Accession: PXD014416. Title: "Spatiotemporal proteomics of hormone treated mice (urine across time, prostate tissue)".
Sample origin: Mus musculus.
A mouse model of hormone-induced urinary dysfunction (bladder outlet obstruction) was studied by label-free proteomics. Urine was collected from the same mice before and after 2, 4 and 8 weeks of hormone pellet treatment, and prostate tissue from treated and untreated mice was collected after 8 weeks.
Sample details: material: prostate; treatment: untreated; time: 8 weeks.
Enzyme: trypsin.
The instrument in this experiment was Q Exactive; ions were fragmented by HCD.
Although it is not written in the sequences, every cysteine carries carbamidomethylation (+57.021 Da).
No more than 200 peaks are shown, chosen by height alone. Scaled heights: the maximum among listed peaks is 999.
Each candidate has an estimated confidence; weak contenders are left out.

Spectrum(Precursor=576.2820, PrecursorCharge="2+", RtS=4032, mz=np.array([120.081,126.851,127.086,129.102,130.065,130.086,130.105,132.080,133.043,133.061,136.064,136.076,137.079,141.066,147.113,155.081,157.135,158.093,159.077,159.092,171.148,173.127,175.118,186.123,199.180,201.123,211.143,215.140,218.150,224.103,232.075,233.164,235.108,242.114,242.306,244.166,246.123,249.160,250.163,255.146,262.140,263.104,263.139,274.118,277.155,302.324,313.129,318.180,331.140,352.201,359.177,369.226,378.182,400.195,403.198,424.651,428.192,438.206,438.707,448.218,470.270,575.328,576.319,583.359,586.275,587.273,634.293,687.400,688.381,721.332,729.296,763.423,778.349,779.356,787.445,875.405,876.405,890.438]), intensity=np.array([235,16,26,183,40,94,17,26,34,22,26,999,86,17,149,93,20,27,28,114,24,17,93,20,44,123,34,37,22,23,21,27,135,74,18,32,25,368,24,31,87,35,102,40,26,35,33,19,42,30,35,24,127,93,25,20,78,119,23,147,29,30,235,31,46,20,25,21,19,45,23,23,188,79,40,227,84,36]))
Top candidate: LYPGSWWDK - 0.99
Molecular formula: C57H74N12O14; Theoretical neutral mass: 1150.5447 Da; Precursor error: +4.1 ppm; Backbone bonds with an ion: 7 of 8; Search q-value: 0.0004; Species: Mus musculus; Stretches of unproven order: L1-Y2
Assigned peaks:
m/z 136.08: imm. Y
m/z 249.16: a(2)+
m/z 875.41: y(7)+
m/z 778.35: y(6)+
m/z 129.10: y(1)-H2O+
m/z 147.11: y(1)+
m/z 448.22: y(3)+
m/z 438.21: y(7)++
m/z 159.09: imm. W
m/z 130.09: y(1)-NH3+
m/z 155.08: internal PG
m/z 262.14: y(2)+
m/z 137.08: imm. Y isotope
m/z 876.41: y(7)+ isotope
m/z 779.36: y(6)+ isotope
m/z 428.19: internal PGSW
m/z 242.11: internal PGS
m/z 721.33: y(5)+
m/z 331.14: internal GSW
m/z 274.12: internal SW
m/z 313.13: internal GSW-H2O
m/z 127.09: internal PG-CO
m/z 277.16: b(2)+
m/z 246.12: internal SW-CO
m/z 634.29: y(4)+
m/z 250.16: a(2)+ isotope
m/z 729.30: internal PGSWWD
m/z 224.10: internal PGS-H2O
m/z 438.71: y(7)++ isotope
m/z 130.11: y(1)-H2O+ isotope